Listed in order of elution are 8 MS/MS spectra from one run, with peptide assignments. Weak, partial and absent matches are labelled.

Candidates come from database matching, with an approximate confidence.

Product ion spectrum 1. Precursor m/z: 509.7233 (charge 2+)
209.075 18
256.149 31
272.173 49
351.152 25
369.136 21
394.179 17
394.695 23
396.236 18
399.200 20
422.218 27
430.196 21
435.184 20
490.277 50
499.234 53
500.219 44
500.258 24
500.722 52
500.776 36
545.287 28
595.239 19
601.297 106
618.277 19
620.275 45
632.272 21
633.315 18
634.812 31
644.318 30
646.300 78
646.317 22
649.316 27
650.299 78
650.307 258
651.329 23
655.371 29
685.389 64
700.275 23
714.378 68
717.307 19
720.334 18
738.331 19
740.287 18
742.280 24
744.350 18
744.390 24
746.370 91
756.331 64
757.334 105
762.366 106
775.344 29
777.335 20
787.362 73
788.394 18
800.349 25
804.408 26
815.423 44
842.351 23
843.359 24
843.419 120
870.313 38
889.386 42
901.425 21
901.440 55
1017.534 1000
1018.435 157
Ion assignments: 272.173 -> y2 +PR, 490.277 -> y4 +FA, 650.307 -> y5 +C[+57.0215], 787.362 -> y6 +H, 369.136 -> b3 +C[+57.0215]AH, 500.722 -> prec-H2O++, 1018.435 -> prec
Top candidate: C[+57.0215]AHC[+57.0215]FAPR [65%]

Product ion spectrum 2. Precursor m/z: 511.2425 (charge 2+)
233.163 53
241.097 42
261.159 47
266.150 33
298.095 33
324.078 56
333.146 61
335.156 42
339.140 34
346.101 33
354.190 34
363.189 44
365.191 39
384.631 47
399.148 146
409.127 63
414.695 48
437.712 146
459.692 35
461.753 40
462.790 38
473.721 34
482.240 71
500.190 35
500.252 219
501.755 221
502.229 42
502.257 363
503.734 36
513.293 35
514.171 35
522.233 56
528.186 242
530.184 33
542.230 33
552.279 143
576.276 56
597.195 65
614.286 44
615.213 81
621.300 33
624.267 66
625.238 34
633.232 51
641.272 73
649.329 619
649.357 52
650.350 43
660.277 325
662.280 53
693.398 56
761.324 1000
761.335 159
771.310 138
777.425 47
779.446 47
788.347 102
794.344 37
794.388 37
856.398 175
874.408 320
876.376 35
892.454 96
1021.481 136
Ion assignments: 363.189 -> y3 +ESK, 500.252 -> y4 +H, 660.277 -> y5 +C[+57.0215], 761.324 -> y6 +T, 874.408 -> y7 +L, 437.712 -> y7++, 261.159 -> b2 +FL, 522.233 -> b4 +TC[+57.0215], 788.347 -> b6 +HE, 482.240 -> y4-H2O, 856.398 -> y7-H2O, 233.163 -> a2, 502.229 -> prec-H2O++, 1021.481 -> prec, 514.171 -> int C[+57.0215]HES, 528.186 -> int TC[+57.0215]HE
Top candidate: FLTC[+57.0215]HESK [95%]
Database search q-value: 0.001

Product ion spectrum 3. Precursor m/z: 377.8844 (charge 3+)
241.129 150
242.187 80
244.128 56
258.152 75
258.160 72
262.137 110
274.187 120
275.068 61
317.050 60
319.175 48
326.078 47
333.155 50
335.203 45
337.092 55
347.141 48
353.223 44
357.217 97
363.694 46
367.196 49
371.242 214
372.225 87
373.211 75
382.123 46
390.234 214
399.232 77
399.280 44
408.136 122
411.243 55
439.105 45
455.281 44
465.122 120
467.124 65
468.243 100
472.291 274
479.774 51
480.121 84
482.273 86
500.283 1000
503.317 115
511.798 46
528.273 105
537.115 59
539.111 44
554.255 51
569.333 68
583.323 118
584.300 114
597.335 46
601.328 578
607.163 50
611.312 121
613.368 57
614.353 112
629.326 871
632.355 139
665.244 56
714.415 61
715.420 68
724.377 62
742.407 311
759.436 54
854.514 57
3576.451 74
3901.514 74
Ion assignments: 262.137 -> y2 +DK, 390.234 -> y3 +K, 503.317 -> y4 +L, 632.355 -> y5 +E, 258.152 -> b2 +TR, 371.242 -> b3 +L, 500.283 -> b4 +E, 629.326 -> b5 +E, 742.407 -> b6 +L, 244.128 -> y2-H2O, 372.225 -> y3-H2O, 373.211 -> y3-NH3, 614.353 -> y5-H2O, 241.129 -> b2-NH3, 353.223 -> b3-H2O, 482.273 -> b4-H2O, 611.312 -> b5-H2O, 601.328 -> a5, 714.415 -> a6, 242.187 -> int LK, 399.232 -> int RLE, 528.273 -> int RLEE
Top candidate: TRLEELKDK [98%]
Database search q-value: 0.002

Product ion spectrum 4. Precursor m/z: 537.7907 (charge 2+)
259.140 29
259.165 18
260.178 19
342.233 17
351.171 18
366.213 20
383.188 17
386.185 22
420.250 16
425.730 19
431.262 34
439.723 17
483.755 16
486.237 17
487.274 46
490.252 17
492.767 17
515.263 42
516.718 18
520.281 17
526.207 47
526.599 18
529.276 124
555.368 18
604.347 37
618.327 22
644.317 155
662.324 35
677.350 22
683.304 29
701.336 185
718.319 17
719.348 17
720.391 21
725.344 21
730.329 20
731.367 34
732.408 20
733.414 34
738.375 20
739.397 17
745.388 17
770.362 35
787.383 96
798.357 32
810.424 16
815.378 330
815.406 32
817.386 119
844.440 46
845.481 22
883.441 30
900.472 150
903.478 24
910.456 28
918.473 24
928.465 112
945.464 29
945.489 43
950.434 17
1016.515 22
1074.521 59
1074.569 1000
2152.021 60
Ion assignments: 431.262 -> y4, 918.473 -> y8, 644.317 -> b5, 701.336 -> b6 +G, 351.171 -> b6++, 815.378 -> b7 +N, 928.465 -> b8 +L, 798.357 -> b7-NH3, 910.456 -> b8-H2O, 787.383 -> a7, 900.472 -> a8, 529.276 -> prec-NH3++, 1074.569 -> prec
Top candidate: RATWEGNLK [90%]
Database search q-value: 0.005

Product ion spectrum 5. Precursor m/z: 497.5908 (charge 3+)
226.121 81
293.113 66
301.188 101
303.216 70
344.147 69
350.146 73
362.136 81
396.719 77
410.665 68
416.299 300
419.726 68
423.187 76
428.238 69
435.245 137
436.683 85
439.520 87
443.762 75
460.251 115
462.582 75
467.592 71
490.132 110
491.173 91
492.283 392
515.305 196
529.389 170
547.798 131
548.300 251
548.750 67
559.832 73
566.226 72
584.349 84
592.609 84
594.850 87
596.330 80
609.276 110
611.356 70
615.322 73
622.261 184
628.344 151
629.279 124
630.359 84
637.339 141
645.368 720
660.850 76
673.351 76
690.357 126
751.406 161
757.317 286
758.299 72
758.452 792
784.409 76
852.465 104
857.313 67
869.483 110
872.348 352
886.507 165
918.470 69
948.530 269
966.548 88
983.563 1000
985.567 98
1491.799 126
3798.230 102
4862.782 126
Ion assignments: 303.216 -> y2 +RK, 416.299 -> y3 +L, 645.368 -> y5 +ND, 758.452 -> y6 +L, 886.507 -> y7 +Q, 443.762 -> y7++, 983.563 -> y8 +P, 492.283 -> y8++, 628.344 -> y5-NH3, 869.483 -> y7-NH3, 435.245 -> y7-NH3++, 966.548 -> y8-NH3, 547.798 -> y9-H2O++, 548.300 -> y9-NH3++, 362.136 -> b3-NH3, 491.173 -> b4-NH3, 226.121 -> int PQ, 293.113 -> int YE
Top candidate: SQYEPQLNDLRK [95%]
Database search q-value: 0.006

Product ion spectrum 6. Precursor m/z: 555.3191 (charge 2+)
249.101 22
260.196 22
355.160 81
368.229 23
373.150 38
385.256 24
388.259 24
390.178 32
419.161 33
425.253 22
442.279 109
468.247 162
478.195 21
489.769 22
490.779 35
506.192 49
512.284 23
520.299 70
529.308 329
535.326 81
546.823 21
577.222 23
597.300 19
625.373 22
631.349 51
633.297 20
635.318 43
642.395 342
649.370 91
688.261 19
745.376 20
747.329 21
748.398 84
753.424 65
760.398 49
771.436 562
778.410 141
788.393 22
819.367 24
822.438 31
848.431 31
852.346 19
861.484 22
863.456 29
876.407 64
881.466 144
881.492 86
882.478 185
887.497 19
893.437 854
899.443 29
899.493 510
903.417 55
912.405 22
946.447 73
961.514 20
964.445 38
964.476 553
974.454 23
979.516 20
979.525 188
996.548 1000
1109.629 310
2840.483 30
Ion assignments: 385.256 -> y3 +PLR, 442.279 -> y4 +G, 529.308 -> y5 +S, 642.395 -> y6 +L, 771.436 -> y7 +E, 899.493 -> y8 +Q, 996.548 -> y9 +P, 468.247 -> b4, 822.438 -> b8, 368.229 -> y3-NH3, 425.253 -> y4-NH3, 512.284 -> y5-NH3, 625.373 -> y6-NH3, 753.424 -> y7-H2O, 881.492 -> y8-H2O, 882.478 -> y8-NH3, 979.525 -> y9-NH3, 489.769 -> y9-H2O++, 1109.629 -> prec, 355.160 -> int PQE
Top candidate: LPQELSGPLR [99%]
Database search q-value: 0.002
Looks chimeric with: FADENFQIK, 2+, precursor 556.27. Ions: 260.196 -> y2, 388.259 -> y3, 535.326 -> y4, 577.222 -> b5, 649.370 -> y5, 778.410 -> y6, 893.437 -> y7, 964.476 -> y8

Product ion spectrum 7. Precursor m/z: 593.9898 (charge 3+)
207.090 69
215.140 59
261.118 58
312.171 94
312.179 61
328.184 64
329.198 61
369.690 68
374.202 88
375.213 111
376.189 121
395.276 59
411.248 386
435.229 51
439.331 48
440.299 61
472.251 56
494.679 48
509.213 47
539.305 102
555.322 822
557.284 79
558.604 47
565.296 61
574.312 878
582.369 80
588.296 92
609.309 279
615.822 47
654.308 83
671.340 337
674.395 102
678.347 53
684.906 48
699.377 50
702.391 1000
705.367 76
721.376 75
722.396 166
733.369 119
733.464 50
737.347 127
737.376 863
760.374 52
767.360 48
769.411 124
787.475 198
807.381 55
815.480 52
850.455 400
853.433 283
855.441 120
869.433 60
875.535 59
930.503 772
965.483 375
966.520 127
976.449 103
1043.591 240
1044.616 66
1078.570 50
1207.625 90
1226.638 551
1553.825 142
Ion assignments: 472.251 -> y4, 609.309 -> y5 +H, 722.396 -> y6 +L, 853.433 -> y7 +M, 966.520 -> y8 +L, 565.296 -> y9++ +Y, 1226.638 -> y10 +P, 671.340 -> y11++ +D, 1553.825 -> y13 +IV, 439.331 -> b4, 705.367 -> y6-NH3
Top candidate: LIIVDPYLMLHNPNK [90%]
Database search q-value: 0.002

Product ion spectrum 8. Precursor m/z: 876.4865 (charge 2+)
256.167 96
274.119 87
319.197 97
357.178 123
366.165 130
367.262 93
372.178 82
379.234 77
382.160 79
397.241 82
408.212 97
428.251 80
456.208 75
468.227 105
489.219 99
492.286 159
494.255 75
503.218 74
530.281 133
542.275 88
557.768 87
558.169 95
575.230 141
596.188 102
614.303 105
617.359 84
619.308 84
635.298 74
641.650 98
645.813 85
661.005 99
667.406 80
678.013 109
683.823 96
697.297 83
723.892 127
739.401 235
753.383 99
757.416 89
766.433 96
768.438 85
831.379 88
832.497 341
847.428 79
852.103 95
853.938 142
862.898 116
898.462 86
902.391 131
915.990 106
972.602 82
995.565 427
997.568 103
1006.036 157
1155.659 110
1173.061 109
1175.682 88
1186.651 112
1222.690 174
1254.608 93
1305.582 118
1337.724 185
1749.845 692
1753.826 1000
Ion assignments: 492.286 -> y4, 832.497 -> y7 +NIL, 995.565 -> y8 +Y, 1222.690 -> y10 +QV, 1337.724 -> y11 +D, 530.281 -> b5, 757.416 -> b7 +QV, 397.241 -> b4-H2O, 739.401 -> b7-H2O, 357.178 -> int LDQ
Top candidate: SLTLDQVYNILMTLK [90%]
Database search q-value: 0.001

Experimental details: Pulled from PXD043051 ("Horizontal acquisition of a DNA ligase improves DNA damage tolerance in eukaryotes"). Sample from Adineta vaga. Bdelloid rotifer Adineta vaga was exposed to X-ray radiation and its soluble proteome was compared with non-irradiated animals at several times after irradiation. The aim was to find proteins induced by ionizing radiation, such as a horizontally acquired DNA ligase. Recorded for this sample: material: whole animal soluble protein extract. The proteins had been digested by trypsin. Acquisition was done on timsTOF Pro.